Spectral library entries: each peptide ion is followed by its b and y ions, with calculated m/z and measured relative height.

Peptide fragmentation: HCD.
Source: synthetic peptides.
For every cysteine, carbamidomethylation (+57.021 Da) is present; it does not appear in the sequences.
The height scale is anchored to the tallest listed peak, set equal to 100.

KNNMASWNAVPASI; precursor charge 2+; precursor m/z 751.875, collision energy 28
132.102 -- 2 y1
219.134 -- 17 y2
290.171 -- 4 y3
387.224 -- 100 y4
473.714 -- 2 b8^2+
486.292 -- 4 y5
488.229 -- 2 b4
509.232 -- 8 b9^2+
559.266 -- 5 b5
646.298 -- 3 b6
832.377 -- 3 b7
946.420 -- 3 b8
1017.457 -- 13 b9
1116.526 -- 54 b10
1284.615 -- 2 b12

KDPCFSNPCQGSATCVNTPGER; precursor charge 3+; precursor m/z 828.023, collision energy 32
175.119 -- 35 y1
244.129 -- 9 b2
361.183 -- 9 y3
458.236 -- 100 y4
501.213 -- 16 b4
559.283 -- 25 y5
648.281 -- 17 b5
673.326 -- 90 y6
735.313 -- 26 b6
772.395 -- 48 y7
849.356 -- 73 b7
932.425 -- 65 y8
946.409 -- 10 b8
1033.473 -- 79 y9
1104.510 -- 31 y10
1106.439 -- 14 b9
1191.542 -- 17 y11
1248.564 -- 43 y12
1376.622 -- 10 y13
1378.551 -- 9 b12

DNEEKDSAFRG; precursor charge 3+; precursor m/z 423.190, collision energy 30
190.108 -- 5 y3^2+
225.627 -- 5 y4^2+
230.077 -- 14 b2
232.140 -- 12 y2
379.209 -- 100 y3
390.704 -- 20 y7^2+
450.246 -- 46 y4
455.225 -- 8 y8^2+
519.746 -- 9 y9^2+
537.278 -- 40 y5
576.768 -- 8 y10^2+
652.305 -- 46 y6
780.400 -- 6 y7

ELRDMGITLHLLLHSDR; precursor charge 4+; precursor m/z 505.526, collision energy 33
175.119 -- 29 y1
243.134 -- 2 b2
257.622 -- 27 y4^2+
290.146 -- 5 y2
314.164 -- 9 y5^2+
330.854 -- 30 y8^3+
351.666 -- 1 b6^2+
368.549 -- 9 y9^3+
370.706 -- 7 y6^2+
377.178 -- 62 y3
402.231 -- 15 y10^3+
427.248 -- 20 y7^2+
439.926 -- 1 y11^3+
458.731 -- 6 b8^2+
458.933 -- 2 y12^3+
495.778 -- 100 y8^2+
514.237 -- 59 y4
552.320 -- 20 y9^2+
583.803 -- 25 b10^2+
592.989 -- 2 y15^3+
602.844 -- 37 y10^2+
627.321 -- 45 y5
630.684 -- 4 y16^3+
640.345 -- 20 b11^2+
645.302 -- 5 b5
659.385 -- 6 y11^2+
687.896 -- 12 y12^2+
696.887 -- 15 b12^2+
702.324 -- 100 b6
740.405 -- 76 y6
753.417 -- 2 y13^2+
815.408 -- 30 b7
853.489 -- 51 y7
916.456 -- 16 b8
990.548 -- 9 y8
1029.540 -- 13 b9

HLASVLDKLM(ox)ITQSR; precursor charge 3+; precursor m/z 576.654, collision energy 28
175.119 -- 3 y1
251.150 -- 56 b2
262.151 -- 2 y2
322.187 -- 6 b3
376.192 -- 1 y6^2+
390.210 -- 3 y3
409.219 -- 2 b4
432.734 -- 5 y7^2+
489.293 -- 8 b9^2+
491.257 -- 13 y4
496.781 -- 8 y8^2+
508.288 -- 5 b5
554.295 -- 6 y9^2+
562.810 -- 6 b10^2+
604.341 -- 15 y5
610.837 -- 9 y10^2+
619.352 -- 2 b11^2+
621.372 -- 7 b6
660.371 -- 6 y11^2+
703.887 -- 19 y12^2+
736.399 -- 11 b7
739.406 -- 100 y13^2+
751.377 -- 19 y6
795.948 -- 30 y14^2+
864.461 -- 13 y7
992.556 -- 2 y8
1107.583 -- 4 y9